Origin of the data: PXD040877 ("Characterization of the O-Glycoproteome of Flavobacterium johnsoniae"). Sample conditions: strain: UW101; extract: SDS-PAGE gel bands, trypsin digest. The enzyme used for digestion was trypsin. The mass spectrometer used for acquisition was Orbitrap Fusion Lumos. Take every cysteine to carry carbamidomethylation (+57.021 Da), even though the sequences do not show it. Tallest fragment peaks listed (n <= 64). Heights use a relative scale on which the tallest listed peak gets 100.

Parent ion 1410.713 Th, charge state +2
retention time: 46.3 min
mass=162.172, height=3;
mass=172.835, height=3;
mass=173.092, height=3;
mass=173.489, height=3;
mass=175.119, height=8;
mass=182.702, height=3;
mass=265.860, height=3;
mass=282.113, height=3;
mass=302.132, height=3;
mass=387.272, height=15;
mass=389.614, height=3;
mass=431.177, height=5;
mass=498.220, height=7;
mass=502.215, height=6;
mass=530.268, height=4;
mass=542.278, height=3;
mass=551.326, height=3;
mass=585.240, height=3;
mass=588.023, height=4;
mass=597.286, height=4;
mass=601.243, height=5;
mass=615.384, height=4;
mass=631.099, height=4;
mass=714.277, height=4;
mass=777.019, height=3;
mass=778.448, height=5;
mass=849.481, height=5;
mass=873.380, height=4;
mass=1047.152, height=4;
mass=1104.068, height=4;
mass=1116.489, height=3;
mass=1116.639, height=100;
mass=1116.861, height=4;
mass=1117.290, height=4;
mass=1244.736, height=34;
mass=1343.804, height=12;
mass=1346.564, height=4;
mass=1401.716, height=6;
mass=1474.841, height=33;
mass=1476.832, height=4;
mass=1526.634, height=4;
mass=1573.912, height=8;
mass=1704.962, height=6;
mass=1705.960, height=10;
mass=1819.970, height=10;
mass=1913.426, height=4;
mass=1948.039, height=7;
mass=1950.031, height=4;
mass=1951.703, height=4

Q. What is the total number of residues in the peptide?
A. 26 amino acid residues.

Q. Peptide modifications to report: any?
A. No modifications to list.

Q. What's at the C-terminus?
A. That is arginine (R).

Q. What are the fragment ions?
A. y1+ = 175.12, y3+ = 387.27, y5+ = 615.38, y6+ = 778.45, y7+ = 849.48, y10+ = 1116.64, y11+ = 1244.74, y12+ = 1343.80, y13+ = 1474.84, y14+ = 1573.91, y15+ = 1704.96, y16+ = 1819.97, y18+ = 1948.04, b8+ = 873.38, b13+ = 1346.56, b5-H2O+ = 498.22, b6-H2O+ = 597.29, a2+ = 173.09, prec-H2O++ = 1401.72, internal-SDV = 302.13, internal-SDVE = 431.18, y15+ iso1 = 1705.96

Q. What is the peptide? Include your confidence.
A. EALSDVEEGADMVMVKPGIAYLDIVR - firm

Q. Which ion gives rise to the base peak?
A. mz=1116.639; ion=y10+; description=the last 10 residues (PGIAYLDIVR), charge 1+

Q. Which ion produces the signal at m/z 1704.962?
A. m/z 1704.962 is y15+: the last 15 residues (MVMVKPGIAYLDIVR), charge 1+.